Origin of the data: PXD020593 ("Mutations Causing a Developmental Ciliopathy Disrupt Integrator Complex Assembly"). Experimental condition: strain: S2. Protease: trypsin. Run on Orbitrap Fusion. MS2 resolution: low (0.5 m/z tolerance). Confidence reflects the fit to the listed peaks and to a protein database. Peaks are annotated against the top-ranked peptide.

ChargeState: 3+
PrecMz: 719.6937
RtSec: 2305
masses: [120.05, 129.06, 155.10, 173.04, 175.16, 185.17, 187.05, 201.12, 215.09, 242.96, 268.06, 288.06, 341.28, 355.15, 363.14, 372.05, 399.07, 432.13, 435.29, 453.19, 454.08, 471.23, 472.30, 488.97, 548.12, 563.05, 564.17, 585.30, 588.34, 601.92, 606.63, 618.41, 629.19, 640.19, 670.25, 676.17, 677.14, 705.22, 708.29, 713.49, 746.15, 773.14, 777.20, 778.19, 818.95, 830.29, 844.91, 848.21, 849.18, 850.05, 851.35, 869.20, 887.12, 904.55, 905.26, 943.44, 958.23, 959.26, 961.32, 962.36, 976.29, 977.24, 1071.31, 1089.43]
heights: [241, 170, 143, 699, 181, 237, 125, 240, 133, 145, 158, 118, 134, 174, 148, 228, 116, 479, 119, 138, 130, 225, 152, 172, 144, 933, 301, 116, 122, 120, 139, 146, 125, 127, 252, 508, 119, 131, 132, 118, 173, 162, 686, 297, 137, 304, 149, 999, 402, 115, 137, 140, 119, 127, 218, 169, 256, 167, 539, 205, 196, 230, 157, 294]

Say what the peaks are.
{"y1 +R": 175.16, "y3 +ST": 363.14, "y5 +M(+15.99)C(+57.02)": 670.25, "b2 +TV": 201.12, "b4 +GN": 372.05, "b5 +V": 471.23, "b9": 905.26, "b10 +A": 976.29, "b10^2": 488.97, "b11 +I": 1089.43, "b12^2 +L": 601.92, "b4-NH3": 355.15, "a2": 173.04, "b5-H2O or b9^2": 453.19, "imm(F)": 120.05}

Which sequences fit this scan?
TVGNVFATDAILATIM(+15.99)C(+57.02)STR
How sure: 0.99